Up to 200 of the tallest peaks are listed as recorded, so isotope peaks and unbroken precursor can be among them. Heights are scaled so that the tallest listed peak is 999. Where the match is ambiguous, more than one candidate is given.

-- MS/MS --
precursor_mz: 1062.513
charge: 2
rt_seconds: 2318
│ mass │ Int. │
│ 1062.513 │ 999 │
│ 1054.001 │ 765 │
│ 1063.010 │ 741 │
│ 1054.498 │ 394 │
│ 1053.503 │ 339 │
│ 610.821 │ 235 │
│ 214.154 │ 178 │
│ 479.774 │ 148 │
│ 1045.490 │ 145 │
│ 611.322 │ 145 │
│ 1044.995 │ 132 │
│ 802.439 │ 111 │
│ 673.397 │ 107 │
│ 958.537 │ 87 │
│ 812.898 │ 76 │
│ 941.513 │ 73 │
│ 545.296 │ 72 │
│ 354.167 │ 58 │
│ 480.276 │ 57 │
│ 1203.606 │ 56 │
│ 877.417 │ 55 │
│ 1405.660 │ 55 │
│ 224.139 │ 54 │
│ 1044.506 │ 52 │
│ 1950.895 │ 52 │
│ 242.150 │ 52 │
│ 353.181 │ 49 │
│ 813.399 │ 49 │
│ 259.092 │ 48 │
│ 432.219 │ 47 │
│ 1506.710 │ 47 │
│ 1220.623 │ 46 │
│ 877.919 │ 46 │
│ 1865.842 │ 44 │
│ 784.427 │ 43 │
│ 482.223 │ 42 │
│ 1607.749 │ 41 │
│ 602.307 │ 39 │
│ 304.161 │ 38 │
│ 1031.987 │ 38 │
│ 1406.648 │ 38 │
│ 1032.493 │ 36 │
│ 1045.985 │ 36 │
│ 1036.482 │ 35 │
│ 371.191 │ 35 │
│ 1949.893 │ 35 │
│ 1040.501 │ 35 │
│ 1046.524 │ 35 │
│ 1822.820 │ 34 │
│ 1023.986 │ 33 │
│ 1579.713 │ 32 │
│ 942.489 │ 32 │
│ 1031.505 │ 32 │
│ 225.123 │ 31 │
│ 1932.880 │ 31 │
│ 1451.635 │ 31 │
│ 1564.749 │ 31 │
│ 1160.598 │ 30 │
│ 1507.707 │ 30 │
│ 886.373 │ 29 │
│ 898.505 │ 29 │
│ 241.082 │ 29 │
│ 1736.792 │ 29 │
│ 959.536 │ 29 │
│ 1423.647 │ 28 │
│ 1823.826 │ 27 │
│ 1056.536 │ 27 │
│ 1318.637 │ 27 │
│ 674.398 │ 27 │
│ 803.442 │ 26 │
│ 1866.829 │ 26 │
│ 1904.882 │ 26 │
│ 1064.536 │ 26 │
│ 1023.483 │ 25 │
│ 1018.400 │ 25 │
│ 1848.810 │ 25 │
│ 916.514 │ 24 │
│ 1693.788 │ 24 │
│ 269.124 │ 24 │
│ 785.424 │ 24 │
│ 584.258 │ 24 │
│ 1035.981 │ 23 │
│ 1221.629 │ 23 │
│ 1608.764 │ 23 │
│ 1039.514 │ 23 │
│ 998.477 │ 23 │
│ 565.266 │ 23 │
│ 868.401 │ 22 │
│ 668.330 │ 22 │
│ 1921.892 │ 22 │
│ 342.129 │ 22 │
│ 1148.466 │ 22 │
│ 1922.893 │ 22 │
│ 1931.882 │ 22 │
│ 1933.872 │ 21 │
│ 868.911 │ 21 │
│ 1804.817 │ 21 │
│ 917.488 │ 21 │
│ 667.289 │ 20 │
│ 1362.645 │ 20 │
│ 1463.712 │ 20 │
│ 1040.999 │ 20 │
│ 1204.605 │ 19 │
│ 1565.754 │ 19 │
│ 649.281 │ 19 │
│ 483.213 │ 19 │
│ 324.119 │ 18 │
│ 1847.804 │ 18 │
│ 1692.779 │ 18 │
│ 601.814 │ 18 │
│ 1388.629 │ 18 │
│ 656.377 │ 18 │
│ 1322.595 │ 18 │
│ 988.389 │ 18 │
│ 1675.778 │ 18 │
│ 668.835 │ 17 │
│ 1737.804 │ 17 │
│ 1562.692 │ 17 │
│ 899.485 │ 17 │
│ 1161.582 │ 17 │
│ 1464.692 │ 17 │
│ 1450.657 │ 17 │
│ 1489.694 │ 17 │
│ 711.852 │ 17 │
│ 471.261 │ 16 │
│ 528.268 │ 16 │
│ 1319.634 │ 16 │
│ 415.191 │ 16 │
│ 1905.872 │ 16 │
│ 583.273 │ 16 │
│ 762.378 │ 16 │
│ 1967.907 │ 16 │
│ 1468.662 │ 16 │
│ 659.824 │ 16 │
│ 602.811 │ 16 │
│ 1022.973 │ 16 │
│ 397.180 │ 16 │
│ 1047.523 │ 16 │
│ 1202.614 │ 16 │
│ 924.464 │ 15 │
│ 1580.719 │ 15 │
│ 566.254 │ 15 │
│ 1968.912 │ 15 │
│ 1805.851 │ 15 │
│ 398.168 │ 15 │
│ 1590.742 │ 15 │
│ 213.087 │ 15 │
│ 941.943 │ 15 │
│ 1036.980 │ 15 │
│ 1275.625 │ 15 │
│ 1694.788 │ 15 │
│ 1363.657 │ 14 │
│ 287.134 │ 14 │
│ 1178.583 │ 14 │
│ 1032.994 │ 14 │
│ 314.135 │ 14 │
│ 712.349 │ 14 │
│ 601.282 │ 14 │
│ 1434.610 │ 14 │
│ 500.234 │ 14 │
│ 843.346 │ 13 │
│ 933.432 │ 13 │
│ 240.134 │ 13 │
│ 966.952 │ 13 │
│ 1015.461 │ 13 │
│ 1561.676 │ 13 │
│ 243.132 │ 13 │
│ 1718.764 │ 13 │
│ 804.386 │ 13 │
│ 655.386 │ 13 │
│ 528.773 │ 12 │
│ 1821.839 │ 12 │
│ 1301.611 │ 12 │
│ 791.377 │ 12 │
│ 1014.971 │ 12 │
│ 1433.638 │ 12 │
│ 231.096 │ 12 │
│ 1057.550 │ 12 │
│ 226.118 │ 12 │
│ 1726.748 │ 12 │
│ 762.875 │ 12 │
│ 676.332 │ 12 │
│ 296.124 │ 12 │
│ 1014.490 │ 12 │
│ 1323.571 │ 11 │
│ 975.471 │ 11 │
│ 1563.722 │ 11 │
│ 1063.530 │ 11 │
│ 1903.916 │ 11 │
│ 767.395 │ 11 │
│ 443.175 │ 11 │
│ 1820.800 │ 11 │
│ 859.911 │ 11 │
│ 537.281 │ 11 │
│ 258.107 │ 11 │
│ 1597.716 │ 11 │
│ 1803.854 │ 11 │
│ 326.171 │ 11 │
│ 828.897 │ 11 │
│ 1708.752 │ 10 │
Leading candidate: QIEETTSDFDREKLQER (prob. 0.99)
Modified residues: none; Monoisotopic mass: 2123.0131 Da; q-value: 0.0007
Marked peaks:
213.087	internal-ET-H2O
214.154	a2
224.139	b2-H2O
225.123	b2-NH3
231.096	internal-ET
241.082	internal-EE-H2O
242.150	b2
243.132	internal-IE
258.107	internal-QE
259.092	internal-EE
287.134	y2-NH3
304.161	y2
353.181	b3-H2O
354.167	b3-NH3
371.191	b3
415.191	y3-NH3
432.219	y3
482.223	b4-H2O
483.213	b4-NH3
500.234	b4
528.268	y4-NH3
537.281	y8^2
545.296	y4
583.273	b5-H2O
584.258	b5-NH3
601.282	b5
601.814	y9-H2O^2
602.307	y9-NH3^2
602.811	y9-NH3^2 isotope
610.821	y9^2
611.322	y9^2 isotope
655.386	y5-H2O
656.377	y5-NH3
659.824	y10-NH3^2
668.330	y10^2
668.835	y10^2 isotope
673.397	y5
674.398	y5 isotope
711.852	y11^2
712.349	y11^2 isotope
762.378	y12^2
762.875	y12^2 isotope
784.427	y6-H2O
785.424	y6-H2O isotope
802.439	y6
803.442	y6 isotope
804.386	y13-NH3^2
812.898	y13^2
813.399	y13^2 isotope
868.401	y14-H2O^2
877.417	y14^2
877.919	y14^2 isotope
886.373	b8-H2O
933.432	y15-NH3^2
941.513	y7-NH3
941.943	y15^2
958.537	y7
959.536	y7 isotope
966.952	b16-NH3^2
975.471	b16^2
998.477	y16^2
1053.503	precursor-H2O^2
1054.001	precursor-NH3^2
1054.498	precursor-NH3^2 isotope
1056.536	y8-NH3
1062.513	precursor^2
1063.010	precursor^2 isotope
1148.466	b10-H2O
1202.614	y9-H2O
1203.606	y9-NH3
1204.605	y9-NH3 isotope
1220.623	y9
1221.629	y9 isotope
1318.637	y10-NH3
1319.634	y10-NH3 isotope
1322.595	b11
1405.660	y11-NH3
1433.638	b12-H2O
1434.610	b12-NH3
1451.635	b12
1506.710	y12-NH3
1507.707	y12-NH3 isotope
1562.692	b13-NH3
1579.713	b13
1580.719	b13 isotope
1607.749	y13-NH3
1608.764	y13-NH3 isotope
1675.778	b14-NH3
1692.779	b14
1693.788	b14 isotope
1694.788	b14 2nd isotope
1736.792	y14-NH3
1737.804	y14-NH3 isotope
1803.854	b15-NH3
1865.842	y15-NH3
1931.882	b16-H2O
1932.880	b16-NH3
1933.872	b16-NH3 isotope
1949.893	b16
1950.895	b16 isotope

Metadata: The sample: organism: enrichment culture dominated by Candidatus Alkanivorans nitratireducens; material: enrichment culture cells; treatment: butane and nitrate; time: Phase 2 (nitrite reduction after nitrate depletion); setting: anaerobic bioreactor. The enzyme used for digestion was trypsin. Note that the data were acquired on Q Exactive with HCD fragmentation.